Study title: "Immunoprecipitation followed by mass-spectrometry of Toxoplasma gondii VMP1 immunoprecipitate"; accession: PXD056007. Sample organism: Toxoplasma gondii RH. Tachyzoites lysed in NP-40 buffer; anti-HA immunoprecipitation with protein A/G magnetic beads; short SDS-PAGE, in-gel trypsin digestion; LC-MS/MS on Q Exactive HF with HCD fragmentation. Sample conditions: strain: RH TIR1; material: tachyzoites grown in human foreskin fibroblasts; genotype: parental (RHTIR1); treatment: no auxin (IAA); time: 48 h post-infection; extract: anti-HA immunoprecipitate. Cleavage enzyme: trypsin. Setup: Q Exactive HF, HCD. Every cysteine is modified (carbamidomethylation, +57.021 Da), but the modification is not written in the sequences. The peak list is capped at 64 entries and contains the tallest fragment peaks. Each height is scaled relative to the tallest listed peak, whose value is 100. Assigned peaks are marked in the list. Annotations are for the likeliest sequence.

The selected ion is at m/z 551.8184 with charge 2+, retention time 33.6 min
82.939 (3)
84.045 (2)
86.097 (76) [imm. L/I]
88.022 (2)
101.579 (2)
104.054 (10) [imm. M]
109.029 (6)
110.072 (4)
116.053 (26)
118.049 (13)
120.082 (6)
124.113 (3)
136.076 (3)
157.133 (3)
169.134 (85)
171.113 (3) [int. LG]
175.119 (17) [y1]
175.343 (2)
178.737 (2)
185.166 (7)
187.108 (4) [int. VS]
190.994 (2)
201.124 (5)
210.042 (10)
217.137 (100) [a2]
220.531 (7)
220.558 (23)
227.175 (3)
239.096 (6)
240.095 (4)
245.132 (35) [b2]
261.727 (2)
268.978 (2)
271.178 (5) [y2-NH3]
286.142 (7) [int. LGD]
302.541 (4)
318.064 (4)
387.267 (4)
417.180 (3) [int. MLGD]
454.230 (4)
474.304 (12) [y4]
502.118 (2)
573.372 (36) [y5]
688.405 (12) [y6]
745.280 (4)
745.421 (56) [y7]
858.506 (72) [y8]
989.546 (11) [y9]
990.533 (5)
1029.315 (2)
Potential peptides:
1. LMLGDVSVLR (99%)
Modified residues: none
Calculated monoisotopic mass: 1101.6216 Da
Share of listed intensity explained: 63%
Bond coverage: 7 of 9
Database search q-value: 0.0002
Precursor neutral mass: 1101.622 Da
Stretches of unproven order: S7-L9